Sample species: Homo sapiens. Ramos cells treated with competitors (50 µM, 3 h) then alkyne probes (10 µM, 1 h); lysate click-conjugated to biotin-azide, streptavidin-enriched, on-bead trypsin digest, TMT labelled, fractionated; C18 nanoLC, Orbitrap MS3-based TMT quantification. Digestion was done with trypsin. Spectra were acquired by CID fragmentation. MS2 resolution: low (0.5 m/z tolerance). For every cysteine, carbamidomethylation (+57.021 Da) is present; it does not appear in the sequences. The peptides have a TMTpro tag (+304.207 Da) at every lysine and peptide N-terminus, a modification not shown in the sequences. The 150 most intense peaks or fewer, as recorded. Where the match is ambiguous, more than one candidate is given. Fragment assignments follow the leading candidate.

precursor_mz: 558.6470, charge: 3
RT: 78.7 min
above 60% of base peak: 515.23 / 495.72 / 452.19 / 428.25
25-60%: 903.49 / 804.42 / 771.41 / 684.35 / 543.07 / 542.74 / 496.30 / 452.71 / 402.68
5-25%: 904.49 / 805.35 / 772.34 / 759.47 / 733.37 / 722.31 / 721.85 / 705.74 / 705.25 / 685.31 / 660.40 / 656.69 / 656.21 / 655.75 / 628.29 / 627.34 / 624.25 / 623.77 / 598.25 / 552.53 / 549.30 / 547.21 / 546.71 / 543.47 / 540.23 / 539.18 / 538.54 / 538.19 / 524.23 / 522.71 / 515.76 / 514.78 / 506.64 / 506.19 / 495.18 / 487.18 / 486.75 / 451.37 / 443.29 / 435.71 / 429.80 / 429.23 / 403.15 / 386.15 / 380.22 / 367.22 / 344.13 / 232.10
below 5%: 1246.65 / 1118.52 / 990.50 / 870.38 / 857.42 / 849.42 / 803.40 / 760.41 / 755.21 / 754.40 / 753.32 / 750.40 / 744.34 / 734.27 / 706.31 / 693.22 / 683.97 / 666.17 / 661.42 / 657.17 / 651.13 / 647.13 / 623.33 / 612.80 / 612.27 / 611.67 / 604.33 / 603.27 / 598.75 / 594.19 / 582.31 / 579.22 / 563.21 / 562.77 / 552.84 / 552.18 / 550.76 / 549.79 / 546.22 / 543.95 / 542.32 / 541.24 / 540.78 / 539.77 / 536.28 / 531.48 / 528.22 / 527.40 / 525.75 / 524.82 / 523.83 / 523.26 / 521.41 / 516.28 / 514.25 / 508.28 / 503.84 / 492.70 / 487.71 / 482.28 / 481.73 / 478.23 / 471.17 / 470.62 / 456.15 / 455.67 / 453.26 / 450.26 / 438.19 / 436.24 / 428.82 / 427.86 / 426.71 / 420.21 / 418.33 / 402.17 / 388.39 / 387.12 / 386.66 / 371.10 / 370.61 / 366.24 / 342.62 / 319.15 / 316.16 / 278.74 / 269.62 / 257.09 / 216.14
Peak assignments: 232.10: y2, 428.25: y4, 627.34: y6, 684.35: y7, 771.41: y8, 386.15: y8^2+, 870.38: y9, 435.71: y9^2+, 418.33: b1, 604.33: b2, 733.37: b3, 804.42: b4, 402.68: b4^2+, 903.49: b5, 990.50: b6, 495.72: b6^2+, 524.23: b7^2+, 1246.65: b9, 623.77: b9^2+, 721.85: b11^2+, 539.18: y5-NH3, 486.75: b6-H2O^2+, 515.23: b7-H2O^2+, 628.29: y6 iso1, 685.31: y7 iso1, 734.27: b3 iso1, 772.34: y8 iso1, 805.35: b4 iso1, 904.49: b5 iso1
Best match: LWEAVSGAQPVGR
Estimated probability: 99%
Mods: only the fixed ones | Calculated mass: 1672.9221 Da | Mass error: -1.8 ppm | Share of listed intensity explained: 47% | Bonds covered: 9 of 12 | Protein match: Zinc finger protein 346 (ZNF346, Q9UL40) | Location: 44-56 | Organism: Homo sapiens | Stretches of unproven order: A8-Q9, P10-V11, G12-R13